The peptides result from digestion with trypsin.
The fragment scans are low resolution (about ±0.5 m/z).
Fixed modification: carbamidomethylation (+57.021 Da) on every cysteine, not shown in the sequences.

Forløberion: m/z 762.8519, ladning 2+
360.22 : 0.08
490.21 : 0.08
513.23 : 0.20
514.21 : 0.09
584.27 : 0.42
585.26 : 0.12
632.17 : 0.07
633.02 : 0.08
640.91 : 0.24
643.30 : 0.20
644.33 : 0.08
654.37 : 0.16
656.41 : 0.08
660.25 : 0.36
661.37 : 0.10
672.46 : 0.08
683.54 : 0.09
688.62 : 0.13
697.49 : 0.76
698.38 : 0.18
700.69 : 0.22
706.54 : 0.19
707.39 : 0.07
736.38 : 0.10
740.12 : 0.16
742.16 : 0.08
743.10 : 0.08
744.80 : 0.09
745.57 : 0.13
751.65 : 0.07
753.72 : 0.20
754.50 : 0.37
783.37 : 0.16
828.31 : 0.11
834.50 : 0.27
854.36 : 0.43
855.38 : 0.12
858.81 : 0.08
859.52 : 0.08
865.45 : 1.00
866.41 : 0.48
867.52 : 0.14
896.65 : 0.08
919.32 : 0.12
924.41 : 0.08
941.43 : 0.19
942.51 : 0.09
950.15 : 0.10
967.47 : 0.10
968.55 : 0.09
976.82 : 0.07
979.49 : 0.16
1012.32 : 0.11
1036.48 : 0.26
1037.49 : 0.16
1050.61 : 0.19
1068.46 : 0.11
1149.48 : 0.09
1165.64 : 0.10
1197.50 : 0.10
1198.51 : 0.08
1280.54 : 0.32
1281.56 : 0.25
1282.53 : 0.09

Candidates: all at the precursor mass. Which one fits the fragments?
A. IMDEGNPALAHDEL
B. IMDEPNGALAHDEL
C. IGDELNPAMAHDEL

A
The matched b and y ions number 18 for A, 15 for B and 8 for C.

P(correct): 0.99
Annotation:
m/z 513.23: y4
m/z 584.27: y5
m/z 865.45: y8
m/z 979.49: y9
m/z 490.21: y9²⁺
m/z 1036.48: y10
m/z 1165.64: y11
m/z 1280.54: y12
m/z 640.91: y12²⁺
m/z 706.54: y13²⁺
m/z 360.22: b3
m/z 660.25: b6
m/z 828.31: b8
m/z 941.43: b9
m/z 1149.48: b11
m/z 643.30: b6-NH3
m/z 924.41: b9-NH3
m/z 632.17: a6
m/z 697.49: y6 or b13²⁺
m/z 753.72: prec-H2O²⁺
m/z 514.21: y4 isotope
m/z 585.26: y5 isotope
m/z 644.33: b6-NH3 isotope
m/z 661.37: b6 isotope
m/z 866.41: y8 isotope
m/z 942.51: b9 isotope
m/z 1037.49: y10 isotope
m/z 1281.56: y12 isotope